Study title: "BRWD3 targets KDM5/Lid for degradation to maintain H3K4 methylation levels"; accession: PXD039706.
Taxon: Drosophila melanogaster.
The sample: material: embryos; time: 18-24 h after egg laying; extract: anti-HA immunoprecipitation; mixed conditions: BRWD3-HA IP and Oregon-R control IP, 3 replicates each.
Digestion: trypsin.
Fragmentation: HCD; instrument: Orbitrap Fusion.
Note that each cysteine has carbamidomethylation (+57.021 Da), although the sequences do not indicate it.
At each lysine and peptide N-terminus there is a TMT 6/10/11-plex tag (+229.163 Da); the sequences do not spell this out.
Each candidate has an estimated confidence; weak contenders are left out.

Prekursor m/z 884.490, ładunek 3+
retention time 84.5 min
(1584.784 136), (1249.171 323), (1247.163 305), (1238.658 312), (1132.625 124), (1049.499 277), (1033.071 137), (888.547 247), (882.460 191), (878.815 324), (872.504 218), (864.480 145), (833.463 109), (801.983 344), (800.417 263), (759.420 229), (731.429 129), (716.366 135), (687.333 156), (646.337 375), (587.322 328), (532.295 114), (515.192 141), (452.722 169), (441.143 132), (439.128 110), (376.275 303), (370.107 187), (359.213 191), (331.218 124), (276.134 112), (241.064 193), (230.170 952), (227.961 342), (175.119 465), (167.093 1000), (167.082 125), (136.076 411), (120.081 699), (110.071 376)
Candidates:
#1 ELDEAFDKIEDLENKR (good)
Mods: only the fixed ones
Elemental formula: C108[13C]12H194N25[15N]3O38
Intensity explained: 41%
Bonds covered: 7 of 15
From protein: Myosin heavy chain, non-muscle (zip, Q99323)
Location: 1575-1590
Protein's organism: Drosophila melanogaster
Measured neutral mass: 2650.448 Da
What each peak is: {"imm. F": 120.081, "y1": 175.119, "tag ion": 230.170, "a1": 331.218, "b1": 359.213, "b3": 587.322, "b4": 716.366, "y9(2+)": 801.983, "prec-NH3(3+)": 878.815, "b11(2+)": 882.460, "y5": 888.547, "y13(2+)": 1033.071, "b7": 1049.499, "y7": 1132.625}